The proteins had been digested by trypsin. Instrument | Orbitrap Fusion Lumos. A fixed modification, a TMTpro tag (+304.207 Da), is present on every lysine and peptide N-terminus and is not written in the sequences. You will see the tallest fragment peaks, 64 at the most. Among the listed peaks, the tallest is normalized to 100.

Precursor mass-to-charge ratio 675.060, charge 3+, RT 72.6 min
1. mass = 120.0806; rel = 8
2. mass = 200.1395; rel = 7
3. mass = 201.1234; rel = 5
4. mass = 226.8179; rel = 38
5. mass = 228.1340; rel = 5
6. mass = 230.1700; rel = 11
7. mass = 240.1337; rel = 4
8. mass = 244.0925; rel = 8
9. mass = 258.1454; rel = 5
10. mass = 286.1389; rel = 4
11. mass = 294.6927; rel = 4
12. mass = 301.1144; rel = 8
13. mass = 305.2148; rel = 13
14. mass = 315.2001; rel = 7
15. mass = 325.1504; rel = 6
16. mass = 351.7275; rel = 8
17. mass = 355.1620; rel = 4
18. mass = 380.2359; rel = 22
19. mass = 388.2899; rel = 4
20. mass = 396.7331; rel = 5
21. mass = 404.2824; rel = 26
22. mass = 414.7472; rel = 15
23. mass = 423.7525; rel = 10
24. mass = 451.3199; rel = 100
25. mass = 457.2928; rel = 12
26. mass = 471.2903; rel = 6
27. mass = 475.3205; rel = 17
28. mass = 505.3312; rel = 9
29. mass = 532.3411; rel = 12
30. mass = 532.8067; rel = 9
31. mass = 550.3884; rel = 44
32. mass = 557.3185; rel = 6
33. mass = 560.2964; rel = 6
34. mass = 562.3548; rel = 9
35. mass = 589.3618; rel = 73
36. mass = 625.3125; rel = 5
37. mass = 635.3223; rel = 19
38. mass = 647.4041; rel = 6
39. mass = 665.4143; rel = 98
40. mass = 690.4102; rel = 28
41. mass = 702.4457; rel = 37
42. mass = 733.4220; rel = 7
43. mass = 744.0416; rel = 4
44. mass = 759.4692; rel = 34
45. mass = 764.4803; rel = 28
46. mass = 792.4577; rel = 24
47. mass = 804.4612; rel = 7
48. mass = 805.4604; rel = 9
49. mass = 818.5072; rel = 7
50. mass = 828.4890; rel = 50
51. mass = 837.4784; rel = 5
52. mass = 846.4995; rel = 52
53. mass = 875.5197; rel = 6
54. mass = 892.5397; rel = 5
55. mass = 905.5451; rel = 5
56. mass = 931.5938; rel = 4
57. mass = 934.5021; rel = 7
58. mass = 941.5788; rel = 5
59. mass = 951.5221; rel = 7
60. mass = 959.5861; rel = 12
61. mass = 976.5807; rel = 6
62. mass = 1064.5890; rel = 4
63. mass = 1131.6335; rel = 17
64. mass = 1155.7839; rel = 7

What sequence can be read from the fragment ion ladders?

Neutral precursor mass: 2022.158 Da, from m/z 675.060 at charge 3+.

y-ion series, C-terminus onward, starting at 19.018 (water plus a proton):
y1 451.3199: +432.3021 = K(+304.21)
y2 550.3884: +99.0685 = V
y3 665.4143: +115.0259 = possibly D
y4 764.4803: +99.0660 = V
y5 892.5397: +128.0594 = Q
y7 1064.5890: +172.0493 = a gap, perhaps D + G
Subtracting the last y ion from MH+: 958.58 = residues not identified by this step

Beginning at a proton (1.007), read the b ions from the N-terminus:
b1 404.2824: +403.2751 = V with the terminal +304.21
b2 475.3205: +71.0381 = A
b3 589.3618: +114.0413 = N
b4 702.4457: +113.0839 = L/I
b5 759.4692: +57.0235 = G
b6 846.4995: +87.0303 = S
b7 959.5861: +113.0866 = L/I
b9 1131.6335: +172.0474 = a gap, perhaps D + G

The steps fix VANLGSL[gap 172.0474]QV[gap 115.0259]VK, where a mass stands for residues that they leave open. Mass does not tell L from I, so L stands for either.

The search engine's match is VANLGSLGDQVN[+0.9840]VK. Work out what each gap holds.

172.0474 Da is GD, whose residues add up to 172.048.
115.0259 Da is N[+0.9840], whose residues add up to 115.027.
Whole peptide: calculated 2022.161 Da, measured 2022.158.

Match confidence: 0.99
Fragment assignments:
- internal NL-CO, 200.1395
- internal SL, 201.1234
- internal NL, 228.1340
- internal LGS-H2O, 240.1337
- internal DQ, 244.0925
- internal LGS, 258.1454
- internal LGD, 286.1389
- internal GDQ, 301.1144
- whole tag, 305.2148
- b1, 404.2824
- y1, 451.3199
- b2, 475.3205
- y2, 550.3884
- b3, 589.3618
- y3-H2O, 647.4041
- y3, 665.4143
- b4, 702.4457
- b5, 759.4692
- y4, 764.4803
- a6, 818.5072
- b6-H2O, 828.4890
- b6, 846.4995
- y5-NH3, 875.5197
- y5, 892.5397
- a7, 931.5938
- b7-H2O, 941.5788
- b7, 959.5861
- y7, 1064.5890
- b9, 1131.6335